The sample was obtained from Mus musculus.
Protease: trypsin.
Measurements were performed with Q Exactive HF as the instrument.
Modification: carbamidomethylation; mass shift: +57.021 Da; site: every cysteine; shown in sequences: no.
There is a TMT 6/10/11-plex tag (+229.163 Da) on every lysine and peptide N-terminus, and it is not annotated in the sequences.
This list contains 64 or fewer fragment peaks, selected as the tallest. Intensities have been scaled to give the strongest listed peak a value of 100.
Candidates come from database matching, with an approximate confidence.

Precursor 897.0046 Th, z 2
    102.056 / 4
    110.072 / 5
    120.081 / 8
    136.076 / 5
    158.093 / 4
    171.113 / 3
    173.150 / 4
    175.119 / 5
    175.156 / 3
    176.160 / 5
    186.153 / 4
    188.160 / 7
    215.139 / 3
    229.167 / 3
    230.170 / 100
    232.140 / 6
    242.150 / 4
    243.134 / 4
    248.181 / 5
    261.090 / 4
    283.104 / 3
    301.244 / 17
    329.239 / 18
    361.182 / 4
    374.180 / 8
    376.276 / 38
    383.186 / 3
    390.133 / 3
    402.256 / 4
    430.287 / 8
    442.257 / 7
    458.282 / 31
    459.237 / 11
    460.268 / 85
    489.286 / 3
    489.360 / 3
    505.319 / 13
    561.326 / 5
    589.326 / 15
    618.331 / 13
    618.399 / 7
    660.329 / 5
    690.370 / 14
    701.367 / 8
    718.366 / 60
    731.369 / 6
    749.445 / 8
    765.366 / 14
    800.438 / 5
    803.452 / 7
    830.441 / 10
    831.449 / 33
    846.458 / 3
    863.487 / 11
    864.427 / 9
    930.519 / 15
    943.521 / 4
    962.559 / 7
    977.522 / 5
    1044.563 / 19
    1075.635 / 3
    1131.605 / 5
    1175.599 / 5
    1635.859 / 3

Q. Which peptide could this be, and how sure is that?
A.
- VEMEIVNMLEK: 99%

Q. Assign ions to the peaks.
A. tag ion 230.170 | b4 718.366 | y1 376.276 | b5 831.449 | b2 458.282 | b7 1044.563 | b1 329.239 | a1 301.244 | b6 930.519 | b3 589.326 | a4 690.370 | y2 505.319 | y5 863.487 | a2 430.287 | y4 749.445 | y3 618.399 | y6 962.559 | a5 803.452 | a3 561.326 | b8 1175.599 | EI internal 243.134 | Imm-E 102.056 | EM internal 261.090 | EME internal 390.133 | y5-17 846.458 | EI-28 internal 215.139 | y7 1075.635

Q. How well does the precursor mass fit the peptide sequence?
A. The calculated value is m/z 897.0013, and the resulting error is +3.7 ppm.

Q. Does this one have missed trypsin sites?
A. Zero.

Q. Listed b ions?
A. b1, b2, b3, b4, b5, b6, b7 and b8.

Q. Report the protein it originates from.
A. Tropomodulin-1 (Tmod1, P49813), residues 298 to 308.